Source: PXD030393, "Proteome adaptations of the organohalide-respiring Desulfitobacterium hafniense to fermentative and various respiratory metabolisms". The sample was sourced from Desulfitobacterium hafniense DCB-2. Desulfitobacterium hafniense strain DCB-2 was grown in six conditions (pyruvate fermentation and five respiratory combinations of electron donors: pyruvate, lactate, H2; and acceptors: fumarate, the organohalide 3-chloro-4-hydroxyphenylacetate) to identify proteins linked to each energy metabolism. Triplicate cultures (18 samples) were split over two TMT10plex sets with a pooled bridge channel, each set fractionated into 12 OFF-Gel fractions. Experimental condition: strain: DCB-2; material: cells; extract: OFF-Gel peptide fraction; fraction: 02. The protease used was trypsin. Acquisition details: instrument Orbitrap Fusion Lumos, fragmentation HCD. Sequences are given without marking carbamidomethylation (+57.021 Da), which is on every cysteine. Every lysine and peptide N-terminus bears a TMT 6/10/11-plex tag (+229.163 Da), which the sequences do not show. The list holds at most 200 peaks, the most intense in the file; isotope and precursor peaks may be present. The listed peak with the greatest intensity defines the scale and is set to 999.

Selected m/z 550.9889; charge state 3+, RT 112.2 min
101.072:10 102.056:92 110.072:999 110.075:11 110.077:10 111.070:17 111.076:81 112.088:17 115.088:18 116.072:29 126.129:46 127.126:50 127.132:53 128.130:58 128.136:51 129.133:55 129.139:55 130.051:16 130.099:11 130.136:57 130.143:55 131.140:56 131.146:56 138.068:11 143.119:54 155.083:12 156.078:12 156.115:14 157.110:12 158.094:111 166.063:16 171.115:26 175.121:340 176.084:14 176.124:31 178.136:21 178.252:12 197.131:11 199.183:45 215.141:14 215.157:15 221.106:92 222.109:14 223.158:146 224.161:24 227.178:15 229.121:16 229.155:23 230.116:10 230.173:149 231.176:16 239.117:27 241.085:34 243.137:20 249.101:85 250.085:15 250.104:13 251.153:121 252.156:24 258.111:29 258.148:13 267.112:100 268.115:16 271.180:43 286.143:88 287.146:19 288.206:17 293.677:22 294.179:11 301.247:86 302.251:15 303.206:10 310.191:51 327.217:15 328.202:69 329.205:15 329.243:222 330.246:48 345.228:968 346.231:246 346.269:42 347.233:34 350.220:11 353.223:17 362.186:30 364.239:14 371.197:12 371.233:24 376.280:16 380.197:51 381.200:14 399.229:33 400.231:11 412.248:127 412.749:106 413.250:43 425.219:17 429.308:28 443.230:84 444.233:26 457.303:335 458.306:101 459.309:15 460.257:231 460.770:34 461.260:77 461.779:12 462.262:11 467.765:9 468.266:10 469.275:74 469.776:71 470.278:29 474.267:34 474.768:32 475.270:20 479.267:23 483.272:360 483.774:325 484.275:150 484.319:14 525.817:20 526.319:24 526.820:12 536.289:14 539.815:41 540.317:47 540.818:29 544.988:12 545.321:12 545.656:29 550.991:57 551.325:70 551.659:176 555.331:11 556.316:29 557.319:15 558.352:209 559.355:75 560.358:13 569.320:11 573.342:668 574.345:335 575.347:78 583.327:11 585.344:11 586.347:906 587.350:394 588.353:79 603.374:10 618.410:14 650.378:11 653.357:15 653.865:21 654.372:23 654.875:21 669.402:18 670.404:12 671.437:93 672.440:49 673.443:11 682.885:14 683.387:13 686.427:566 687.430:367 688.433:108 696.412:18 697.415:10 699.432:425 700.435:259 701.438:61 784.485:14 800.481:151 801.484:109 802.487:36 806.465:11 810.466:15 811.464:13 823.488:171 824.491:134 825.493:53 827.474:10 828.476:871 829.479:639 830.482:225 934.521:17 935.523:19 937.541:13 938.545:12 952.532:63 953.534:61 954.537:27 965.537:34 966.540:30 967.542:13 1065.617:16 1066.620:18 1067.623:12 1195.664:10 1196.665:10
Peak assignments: 175.121 -> y1+, 288.206 -> y2+, 345.228 -> y3+, 460.257 -> y4+, 573.342 -> y5+, 686.427 -> y6+, 823.488 -> y7+, 412.248 -> y7++, 952.532 -> y8+, 1065.617 -> y9+, 329.243 -> b1+, 457.303 -> b2+, 586.347 -> b3+, 699.432 -> b4+, 828.476 -> b5+, 965.537 -> b6+, 483.272 -> b6++, 539.815 -> b7++, 653.865 -> b9++, 157.110 -> y1-H2O+, 158.094 -> y1-NH3+, 271.180 -> y2-NH3+, 327.217 -> y3-H2O+, 328.202 -> y3-NH3+, 443.230 -> y4-NH3+, 555.331 -> y5-H2O+, 556.316 -> y5-NH3+, 669.402 -> y6-NH3+, 806.465 -> y7-NH3+, 934.521 -> y8-H2O+, 467.765 -> y8-H2O++, 653.357 -> y11-NH3++, 569.320 -> b3-NH3+, 810.466 -> b5-H2O+, 474.267 -> b6-H2O++, 301.247 -> a1+, 429.308 -> a2+, 558.352 -> a3+, 671.437 -> a4+, 800.481 -> a5+, 937.541 -> a6+, 544.988 -> p-H2O+++, 550.991 -> p+++, 143.119 -> int GL-CO, 171.115 -> int GL, 199.183 -> int LI-CO, 215.141 -> int EL-CO, 223.158 -> int HL-CO, 227.178 -> int LI, 229.121 -> int ID, 230.116 -> int QE-CO, 239.117 -> int EH-CO, 243.137 -> int EL, 249.101 -> int EH-H2O, 251.153 -> int HL, 258.111 -> int QE, 267.112 -> int EH, 286.143 -> int IDG, 362.186 -> int LEH-H2O, 364.239 -> int HLI, 371.197 -> int QEL, 380.197 -> int LEH, 399.229 -> int LIDG, 479.267 -> int HLID, 101.072 -> imm. Q, 102.056 -> imm. E, 110.072 -> imm. H, 112.088 -> imm. R-NH3, 230.173 -> whole tag, 126.129 -> tag reporter, 127.126 -> tag reporter, 127.132 -> tag reporter, 128.130 -> tag reporter, 128.136 -> tag reporter, 129.133 -> tag reporter, 129.139 -> tag reporter, 130.136 -> tag reporter, 130.143 -> tag reporter, 131.140 -> tag reporter, 131.146 -> tag reporter, 176.124 -> y1+ 13C, 224.161 -> int HL-CO 13C, 231.176 -> whole tag 13C, 250.104 -> int EH-H2O 13C, 252.156 -> int HL 13C, 268.115 -> int EH 13C, 287.146 -> int IDG 13C, 302.251 -> a1+ 13C, 329.205 -> y3-NH3+ 13C, 330.246 -> b1+ 13C, 346.231 -> y3+ 13C, 347.233 -> y3+ 13C2, 381.200 -> int LEH 13C, 400.231 -> int LIDG 13C, 412.749 -> y7++ 13C, 413.250 -> y7++ 13C2, 444.233 -> y4-NH3+ 13C, 458.306 -> b2+ 13C, 459.309 -> b2+ 13C2, 461.260 -> y4+ 13C, 462.262 -> y4+ 13C2, 468.266 -> y8-H2O++ 13C, 474.768 -> b6-H2O++ 13C, 475.270 -> b6-H2O++ 13C2, 483.774 -> b6++ 13C, 484.275 -> b6++ 13C2, 540.317 -> b7++ 13C, 540.818 -> b7++ 13C2, 545.321 -> p-H2O+++ 13C, 551.325 -> p+++ 13C, 557.319 -> y5-NH3+ 13C, 559.355 -> a3+ 13C, 560.358 -> a3+ 13C2, 574.345 -> y5+ 13C, 575.347 -> y5+ 13C2, 587.350 -> b3+ 13C, 588.353 -> b3+ 13C2, 654.372 -> b9++ 13C, 654.875 -> b9++ 13C2, 670.404 -> y6-NH3+ 13C, 672.440 -> a4+ 13C, 673.443 -> a4+ 13C2, 687.430 -> y6+ 13C, 688.433 -> y6+ 13C2, 700.435 -> b4+ 13C, 701.438 -> b4+ 13C2, 801.484 -> a5+ 13C, 802.487 -> a5+ 13C2, 811.464 -> b5-H2O+ 13C, 824.491 -> y7+ 13C, 825.493 -> y7+ 13C2, 829.479 -> b5+ 13C, 830.482 -> b5+ 13C2, 935.523 -> y8-H2O+ 13C, 938.545 -> a6+ 13C, 953.534 -> y8+ 13C, 954.537 -> y8+ 13C2, 966.540 -> b6+ 13C, 967.542 -> b6+ 13C2, 1066.620 -> y9+ 13C, 1067.623 -> y9+ 13C2
Hits:
1. VQELEHLIDGLR [99%]
Modifications: only the fixed ones
Mass error: +8.8 ppm
Cleavages seen: 11 of 11
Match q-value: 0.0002
From protein: Uncharacterized protein (Dhaf_2990, B8FYU0)
Neutral mass: 1649.945 Da